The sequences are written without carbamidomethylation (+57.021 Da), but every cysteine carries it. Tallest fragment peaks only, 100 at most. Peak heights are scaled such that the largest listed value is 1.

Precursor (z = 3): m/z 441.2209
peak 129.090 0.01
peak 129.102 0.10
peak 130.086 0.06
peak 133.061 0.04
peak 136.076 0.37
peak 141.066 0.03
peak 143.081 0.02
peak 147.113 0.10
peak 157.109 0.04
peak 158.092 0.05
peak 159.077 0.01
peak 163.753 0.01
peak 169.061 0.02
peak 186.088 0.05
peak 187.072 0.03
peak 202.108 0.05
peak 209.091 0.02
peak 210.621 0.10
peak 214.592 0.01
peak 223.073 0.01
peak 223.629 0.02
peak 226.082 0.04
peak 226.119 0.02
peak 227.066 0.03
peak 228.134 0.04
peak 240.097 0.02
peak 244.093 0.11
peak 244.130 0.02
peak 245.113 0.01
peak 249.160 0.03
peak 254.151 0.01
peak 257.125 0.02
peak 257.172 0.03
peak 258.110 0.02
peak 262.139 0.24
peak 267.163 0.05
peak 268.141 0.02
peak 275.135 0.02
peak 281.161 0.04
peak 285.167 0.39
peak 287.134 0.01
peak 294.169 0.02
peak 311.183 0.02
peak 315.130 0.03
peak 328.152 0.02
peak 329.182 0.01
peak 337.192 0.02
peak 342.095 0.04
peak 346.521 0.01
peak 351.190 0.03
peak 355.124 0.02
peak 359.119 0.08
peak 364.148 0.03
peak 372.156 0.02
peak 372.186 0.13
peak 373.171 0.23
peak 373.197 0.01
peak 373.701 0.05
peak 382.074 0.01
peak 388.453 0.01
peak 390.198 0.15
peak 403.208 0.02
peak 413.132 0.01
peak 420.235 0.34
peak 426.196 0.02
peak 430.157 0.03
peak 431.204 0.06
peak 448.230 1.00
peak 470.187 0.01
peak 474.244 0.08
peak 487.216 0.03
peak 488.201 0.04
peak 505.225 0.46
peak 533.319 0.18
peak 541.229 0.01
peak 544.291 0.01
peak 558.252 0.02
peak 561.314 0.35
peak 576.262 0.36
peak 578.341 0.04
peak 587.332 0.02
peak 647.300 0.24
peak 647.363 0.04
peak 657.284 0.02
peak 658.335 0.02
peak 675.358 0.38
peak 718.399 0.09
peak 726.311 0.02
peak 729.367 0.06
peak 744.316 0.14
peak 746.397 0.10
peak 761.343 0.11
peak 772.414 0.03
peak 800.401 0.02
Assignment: RQYLNAADQDK (99%)
Calculated monoisotopic mass: 1320.6422 Da
Error: -1.0 ppm
Explained intensity: 85%
Backbone bonds with an ion: 9 of 10
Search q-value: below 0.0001
Observed mass: 1320.641 Da
Labelled peaks: 129.102 -> y1-H2O; 130.086 -> y1-NH3; 136.076 -> Y immonium; 143.081 -> int. AA; 147.113 -> y1; 158.092 -> int. NA-CO; 159.077 -> int. AD-CO; 186.088 -> int. NA; 187.072 -> int. AD; 228.134 -> int. LN; 244.093 -> int. DQ; 244.130 -> y2-H2O; 245.113 -> y2-NH3; 257.125 -> int. NAA; 257.172 -> a2; 258.110 -> int. AAD; 262.139 -> y2; 268.141 -> b2-NH3; 281.161 -> b4 2+; 285.167 -> b2; 315.130 -> int. ADQ; 359.119 -> int. DQD; 372.186 -> y3-H2O; 373.171 -> y3-NH3; 373.701 -> b6 2+; 390.198 -> y3; 420.235 -> a3; 430.157 -> int. ADQD; 431.204 -> b3-NH3; 448.230 -> b3; 487.216 -> y4-H2O; 488.201 -> y4-NH3; 505.225 -> y4; 533.319 -> a4; 544.291 -> b4-NH3; 558.252 -> y5-H2O; 561.314 -> b4; 576.262 -> y5; 647.300 -> y6; 647.363 -> a5; 658.335 -> b5-NH3; 675.358 -> b5; 718.399 -> a6; 729.367 -> b6-NH3; 744.316 -> y7-NH3; 746.397 -> b6; 761.343 -> y7; 800.401 -> b7-NH3

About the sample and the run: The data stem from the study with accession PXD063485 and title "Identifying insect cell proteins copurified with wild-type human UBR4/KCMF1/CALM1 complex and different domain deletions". Sample from Trichoplusia ni. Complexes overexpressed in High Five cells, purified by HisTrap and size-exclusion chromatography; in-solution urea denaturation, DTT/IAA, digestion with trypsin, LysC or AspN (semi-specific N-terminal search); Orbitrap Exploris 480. Recorded for this sample: strain: High Five cells; material: purified recombinant human UBR4/KCMF1/CALM1 complex with copurified insect proteins; extract: HisTrap affinity and size-exclusion purification. Digestion protease: trypsin. Fragmentation was carried out by HCD, with Orbitrap Exploris 480 as the instrument.